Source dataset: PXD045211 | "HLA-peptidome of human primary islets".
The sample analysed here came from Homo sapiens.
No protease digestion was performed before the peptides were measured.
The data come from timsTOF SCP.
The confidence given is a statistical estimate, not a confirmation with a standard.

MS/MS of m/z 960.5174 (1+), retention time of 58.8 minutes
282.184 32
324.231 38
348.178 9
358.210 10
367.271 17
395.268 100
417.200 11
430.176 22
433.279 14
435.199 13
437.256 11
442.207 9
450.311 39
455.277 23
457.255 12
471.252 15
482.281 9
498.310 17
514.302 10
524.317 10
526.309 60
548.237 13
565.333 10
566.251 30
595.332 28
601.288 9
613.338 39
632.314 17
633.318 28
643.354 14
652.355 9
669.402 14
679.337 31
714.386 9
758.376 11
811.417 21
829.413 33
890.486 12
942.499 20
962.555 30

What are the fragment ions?
348.18 y(3) | 566.25 y(5) | 679.34 y(6) | 282.18 b(3) | 395.27 b(4) | 526.31 b(5) | 613.34 b(6) | 714.39 b(7) | 829.41 b(8) | 417.20 y(4)-H2O | 548.24 y(5)-H2O | 595.33 b(6)-H2O | 811.42 b(8)-H2O | 367.27 a(4) | 498.31 a(5) | 942.50 precursor-H2O | 324.23 int. PLL | 455.28 int. PLLM | 643.35 int. PLLMST

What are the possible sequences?
APLLMSTDL, probability 99%

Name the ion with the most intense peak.
m/z 395.268 = b(4); the first 4 residues (APLL), charge 1+.

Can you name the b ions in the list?
b3, b4, b5, b6, b7 and b8.

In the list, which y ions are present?
y3, y5 and y6.

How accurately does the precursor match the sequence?
Against the calculated m/z of 960.5070, the error is +10.8 ppm.